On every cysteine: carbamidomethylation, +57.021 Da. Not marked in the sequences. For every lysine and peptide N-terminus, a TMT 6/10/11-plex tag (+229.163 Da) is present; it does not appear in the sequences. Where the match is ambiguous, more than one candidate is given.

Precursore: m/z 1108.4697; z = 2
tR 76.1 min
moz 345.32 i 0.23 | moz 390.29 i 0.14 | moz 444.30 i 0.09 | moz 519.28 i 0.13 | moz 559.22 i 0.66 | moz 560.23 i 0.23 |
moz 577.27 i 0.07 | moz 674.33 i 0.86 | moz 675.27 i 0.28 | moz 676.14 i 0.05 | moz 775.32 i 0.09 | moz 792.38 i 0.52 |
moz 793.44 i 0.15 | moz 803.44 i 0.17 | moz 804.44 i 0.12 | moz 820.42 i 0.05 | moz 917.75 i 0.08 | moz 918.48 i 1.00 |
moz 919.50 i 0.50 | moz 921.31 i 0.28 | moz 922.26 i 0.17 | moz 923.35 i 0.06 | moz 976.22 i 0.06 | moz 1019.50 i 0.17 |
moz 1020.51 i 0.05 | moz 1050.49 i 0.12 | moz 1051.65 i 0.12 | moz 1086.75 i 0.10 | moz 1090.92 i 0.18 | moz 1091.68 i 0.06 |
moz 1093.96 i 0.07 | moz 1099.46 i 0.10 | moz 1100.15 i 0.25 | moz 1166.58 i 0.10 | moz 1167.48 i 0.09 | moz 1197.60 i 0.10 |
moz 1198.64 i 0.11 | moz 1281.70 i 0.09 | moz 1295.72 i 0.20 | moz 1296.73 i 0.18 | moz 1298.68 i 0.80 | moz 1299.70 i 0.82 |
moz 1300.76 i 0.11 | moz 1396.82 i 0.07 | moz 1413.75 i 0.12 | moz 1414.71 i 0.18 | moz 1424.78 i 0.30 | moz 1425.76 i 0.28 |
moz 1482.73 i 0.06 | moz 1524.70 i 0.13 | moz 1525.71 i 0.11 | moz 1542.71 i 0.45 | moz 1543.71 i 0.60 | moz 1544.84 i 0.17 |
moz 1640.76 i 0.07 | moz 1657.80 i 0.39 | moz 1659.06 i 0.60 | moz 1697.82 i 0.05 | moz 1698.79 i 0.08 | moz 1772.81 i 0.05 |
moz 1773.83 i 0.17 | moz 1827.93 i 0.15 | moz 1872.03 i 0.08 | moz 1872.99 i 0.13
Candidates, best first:
* DVDDEDTFEEGSEESAGR (confidence 99%)
Modified residues: only the fixed ones | Monoisotopic mass: 2214.9239 Da | Precursor error: +0.4 ppm | Share of listed intensity explained: 73% | Bond coverage: 12 of 17 | Protein's organism: Paratrimastix pyriformis | Measured neutral mass: 2214.925 Da | Order not fixed by the main ion series: G11-E13, S15-R18
Labelled peaks: {"390.29": "y4", "519.28": "y5", "792.38": "y8", "921.31": "y9", "1050.49": "y10", "1197.60": "y11", "1298.68": "y12", "1413.75": "y13", "1542.71": "y14", "1657.80": "y15", "1772.81": "y16", "1872.03": "y17", "345.32": "b1", "444.30": "b2", "559.22": "b3", "674.33": "b4", "803.44": "b5", "918.48": "b6", "1019.50": "b7", "1166.58": "b8", "1295.72": "b9", "1424.78": "b10", "1697.82": "b13", "1281.70": "y12-NH3", "1524.70": "y14-H2O", "1640.76": "y15-NH3", "820.42": "y15-H2O++", "775.32": "y8-NH3 or a5", "1099.46": "precursor-H2O++", "560.23": "b3 isotope", "675.27": "b4 isotope", "793.44": "y8 isotope", "919.50": "b6 isotope", "922.26": "y9 isotope", "1020.51": "b7 isotope", "1296.73": "b9 isotope", "1299.70": "y12 isotope", "1425.76": "b10 isotope", "1525.71": "y14-H2O isotope"}

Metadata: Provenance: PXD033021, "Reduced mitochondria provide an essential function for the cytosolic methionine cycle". Sample: Paratrimastix pyriformis. Sample conditions: material: cells; tmt channels: differential centrifugation subcellular fractions (LOPIT). Cleavage enzyme: trypsin. Spectra were recorded on Orbitrap Fusion using CID fragmentation. Expect fragment mass errors of up to 0.5 m/z.